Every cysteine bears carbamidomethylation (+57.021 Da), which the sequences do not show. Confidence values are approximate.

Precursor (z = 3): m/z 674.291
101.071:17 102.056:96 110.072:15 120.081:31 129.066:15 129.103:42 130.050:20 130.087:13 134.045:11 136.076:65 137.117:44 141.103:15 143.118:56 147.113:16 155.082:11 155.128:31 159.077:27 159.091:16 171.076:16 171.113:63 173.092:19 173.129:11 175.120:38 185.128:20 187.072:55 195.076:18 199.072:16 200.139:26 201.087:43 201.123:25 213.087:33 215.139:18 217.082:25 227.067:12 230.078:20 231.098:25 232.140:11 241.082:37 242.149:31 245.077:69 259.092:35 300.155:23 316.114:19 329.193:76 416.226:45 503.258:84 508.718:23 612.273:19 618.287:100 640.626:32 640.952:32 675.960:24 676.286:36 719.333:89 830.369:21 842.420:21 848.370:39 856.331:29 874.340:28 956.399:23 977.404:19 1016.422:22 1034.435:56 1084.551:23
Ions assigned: immonium E (102.056) | a2 (143.118) | b2 (171.113) | y1 (175.120) | y2 (232.140) | b3 (242.149) | int. VAE (300.155) | int. GEE (316.114) | y3 (329.193) | y4 (416.226) | y5 (503.258) | y10-H2O²⁺ (508.718) | y6 (618.287) | y7 (719.333) | y8-H2O (830.369) | y8 (848.370) | b9-H2O (856.331) | b9 (874.340) | y9 (977.404) | y10-H2O (1016.422) | y10 (1034.435)
Proposed peptide: AVAEEDN(+0.98)GSIGEETDSSPGR, probability 99%
Modifications: deamidation on N7 | Intensity explained: 46% | Bonds covered: 13 of 19 | Taxon: Homo sapiens | Residues the ladder does not order: A1-V2, E4-S9

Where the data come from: This sample is of Homo sapiens origin. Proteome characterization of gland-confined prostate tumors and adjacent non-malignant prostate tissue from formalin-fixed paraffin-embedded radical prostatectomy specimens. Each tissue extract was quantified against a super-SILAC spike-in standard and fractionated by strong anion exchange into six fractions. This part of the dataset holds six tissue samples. Sample conditions: material: FFPE prostate tissue; extract: whole cell protein extract; method: super-SILAC spike-in, SAX fractionation, Q Exactive. Digested with trypsin. Fragmentation was carried out by HCD.